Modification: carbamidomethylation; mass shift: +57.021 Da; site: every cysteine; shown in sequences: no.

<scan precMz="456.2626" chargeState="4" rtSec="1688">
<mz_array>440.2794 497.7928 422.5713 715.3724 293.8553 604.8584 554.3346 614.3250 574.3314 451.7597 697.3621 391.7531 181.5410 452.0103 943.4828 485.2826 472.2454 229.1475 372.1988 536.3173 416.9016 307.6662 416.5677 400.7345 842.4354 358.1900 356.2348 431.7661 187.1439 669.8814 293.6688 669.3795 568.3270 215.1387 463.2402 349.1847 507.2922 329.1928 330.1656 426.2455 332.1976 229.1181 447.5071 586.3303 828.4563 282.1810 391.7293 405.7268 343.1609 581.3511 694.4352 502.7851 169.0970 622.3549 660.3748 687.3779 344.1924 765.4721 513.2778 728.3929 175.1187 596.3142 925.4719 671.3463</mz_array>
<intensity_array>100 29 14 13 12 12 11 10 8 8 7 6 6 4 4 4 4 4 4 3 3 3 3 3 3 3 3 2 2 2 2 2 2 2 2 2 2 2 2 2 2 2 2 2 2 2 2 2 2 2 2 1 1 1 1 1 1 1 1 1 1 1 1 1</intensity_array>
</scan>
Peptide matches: {"TNRIETLDPALIRPGR": "99%"}
Modified residues: none
Chemical formula: C78H136N26O24
Share of listed intensity explained: 84%
Backbone bonds with an ion: 13 of 15
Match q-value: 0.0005
Precursor neutral mass: 1821.021 Da
Peptide ends: one end was not made by the enzyme
Matched peaks: internal PA 169.0970, y1 175.1187, internal TL-CO 187.1439, internal TL 215.1387, internal LD 229.1181, internal PAL 282.1810, y8+++ 293.8553, b5++ 307.6662, y3 329.1928, internal TLD 330.1656, y9+++ 332.1976, b6-H2O++ 349.1847, y6++ 356.2348, b6++ 358.1900, b3 372.1988, y7++ 391.7531, b7-H2O++ 405.7268, y8-NH3++ 431.7661, y8++ 440.2794, prec-H2O++++ 451.7597, prec-NH3++++ 452.0103, b8-H2O++ 463.2402, b8++ 472.2454, b4 485.2826, y9++ 497.7928, internal NRIE 513.2778, y14+++ 536.3173, y10++ 554.3346, y15+++ 574.3314, y5-NH3 581.3511, a5 586.3303, b5-H2O 596.3142, y11++ 604.8584, b5 614.3250, b12-H2O++ 660.3748, b12++ 669.3795, b12++ isotope 669.8814, a6 687.3779, y6-NH3 694.4352, b6-H2O 697.3621, b6 715.3724, y7-NH3 765.4721, b7 828.4563, b8-H2O 925.4719, b8 943.4828

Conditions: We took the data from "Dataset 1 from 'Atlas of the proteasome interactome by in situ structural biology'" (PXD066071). The biological material was derived from Homo sapiens. Conditions of this sample: treatment: in situ SDA crosslinking with UV; fraction: SEC fraction 8. Peptides were produced with trypsin as the protease. Tandem mass spectra were obtained on Orbitrap Eclipse.